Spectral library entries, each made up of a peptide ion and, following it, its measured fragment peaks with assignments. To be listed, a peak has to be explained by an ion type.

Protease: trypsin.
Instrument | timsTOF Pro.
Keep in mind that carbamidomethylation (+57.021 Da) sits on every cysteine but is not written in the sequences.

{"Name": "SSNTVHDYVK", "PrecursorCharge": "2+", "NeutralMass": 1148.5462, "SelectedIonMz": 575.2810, "moz": [246.183, 390.161, 416.156, 515.223, 566.275, 643.323, 661.328, 723.307, 741.312, 760.397, 843.434, 861.441, 886.362, 904.381, 957.475, 975.491], "intensity": [11, 23, 30, 73, 8, 15, 100, 16, 28, 51, 9, 8, 14, 15, 8, 25], "ann": ["y2", "b4", "internal HDY", "internal VHDY", "prec-H2O++", "y5-H2O", "y5", "b7-H2O", "b7", "y6", "y7-H2O", "y7", "b8-H2O", "b8", "y8-H2O", "y8"]}
P(correct): 0.99